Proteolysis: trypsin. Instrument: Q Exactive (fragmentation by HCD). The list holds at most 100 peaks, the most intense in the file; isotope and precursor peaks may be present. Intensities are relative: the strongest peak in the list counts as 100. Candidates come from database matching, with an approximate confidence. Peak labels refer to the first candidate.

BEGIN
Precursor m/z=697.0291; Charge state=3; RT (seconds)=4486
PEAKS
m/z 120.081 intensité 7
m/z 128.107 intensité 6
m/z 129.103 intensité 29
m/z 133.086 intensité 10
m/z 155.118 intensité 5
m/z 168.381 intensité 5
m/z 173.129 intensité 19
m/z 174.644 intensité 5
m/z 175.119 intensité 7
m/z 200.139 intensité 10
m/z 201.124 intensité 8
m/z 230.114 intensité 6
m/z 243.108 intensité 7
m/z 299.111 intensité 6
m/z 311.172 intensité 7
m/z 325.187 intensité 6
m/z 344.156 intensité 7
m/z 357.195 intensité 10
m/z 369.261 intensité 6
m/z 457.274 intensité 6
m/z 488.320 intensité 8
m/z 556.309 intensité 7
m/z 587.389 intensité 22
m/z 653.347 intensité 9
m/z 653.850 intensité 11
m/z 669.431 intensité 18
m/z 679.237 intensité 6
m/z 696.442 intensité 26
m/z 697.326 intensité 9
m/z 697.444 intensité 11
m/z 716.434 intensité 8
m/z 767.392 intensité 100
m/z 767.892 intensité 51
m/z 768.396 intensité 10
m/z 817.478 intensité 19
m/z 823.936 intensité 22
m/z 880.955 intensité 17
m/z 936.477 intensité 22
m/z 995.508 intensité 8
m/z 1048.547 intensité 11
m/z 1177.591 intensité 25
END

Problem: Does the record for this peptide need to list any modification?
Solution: Yes. On the peptide: propionamide on C11.

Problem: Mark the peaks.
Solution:
| m/z | ion |
|---|---|
| 175.119 | y1 |
| 488.320 | y4 |
| 587.389 | y5 |
| 716.434 | y6 |
| 817.478 | y7 |
| 1048.547 | y9 |
| 1177.591 | y10 |
| 653.347 | y11²⁺ |
| 767.392 | y13²⁺ |
| 823.936 | y14²⁺ |
| 880.955 | y15²⁺ |
| 995.508 | y17²⁺ |
| 201.124 | b2 |
| 556.309 | b5 |
| 936.477 | y16-NH3²⁺ |
| 311.172 | b3-H2O |
| 173.129 | a2 |
| 230.114 | int TQ |
| 243.108 | int QN |
| 325.187 | int NLP |
| 344.156 | int TQN |
| 357.195 | int PMK |
| 653.850 | y11²⁺+i |
| 767.892 | y13²⁺+i |
| 768.396 | y13²⁺+2i |

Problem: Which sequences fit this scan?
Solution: VTQNLPMKEGC(pam)TEVSLLR
Probability correct: 99%

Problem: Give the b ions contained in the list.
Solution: b2 and b5.